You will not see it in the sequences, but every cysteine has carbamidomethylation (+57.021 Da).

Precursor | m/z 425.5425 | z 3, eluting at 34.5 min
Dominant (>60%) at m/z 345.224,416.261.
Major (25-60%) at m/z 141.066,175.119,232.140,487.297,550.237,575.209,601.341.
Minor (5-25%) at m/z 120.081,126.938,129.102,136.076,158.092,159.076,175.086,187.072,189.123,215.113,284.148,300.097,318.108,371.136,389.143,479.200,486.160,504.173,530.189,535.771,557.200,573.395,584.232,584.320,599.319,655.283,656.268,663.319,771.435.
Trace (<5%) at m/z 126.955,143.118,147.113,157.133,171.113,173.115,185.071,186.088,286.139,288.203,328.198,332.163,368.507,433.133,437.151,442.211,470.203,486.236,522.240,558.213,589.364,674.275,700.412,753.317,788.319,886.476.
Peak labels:
mz,ion
175.119,y1 +R
232.140,y2 +G
345.224,y3 +I
173.115,y3++
416.261,y4 +A
487.297,y5 +A
601.341,y6 +N
700.412,y7 +V
886.476,y9 +DA
187.072,b2 +AD
389.143,b3 +W(+15.99)
504.173,b4 +D
575.209,b5 +A
674.275,b6 +V
788.319,b7 +N
158.092,y1-NH3
215.113,y2-NH3
328.198,y3-NH3
584.320,y6-NH3
535.771,y10-H2O++
371.136,b3-H2O
486.160,b4-H2O
557.200,b5-H2O
656.268,b6-H2O
159.076,a2
143.118,int. AV-CO
171.113,int. AV
186.088,int. NA
286.139,int. DAV
318.108,int. DW(+15.99)
433.133,int. DW(+15.99)D
Putative IDs:
#1 ADW(+15.99)DAVNAAIGR 0.45
#2 ADW(+15.99)DAVNAALGR 0.45
The sequence fits with Ile and with Leu.
Precursor neutral mass: 1273.606 Da

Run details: Cleaved with trypsin. The spectra were recorded with HCD fragmentation.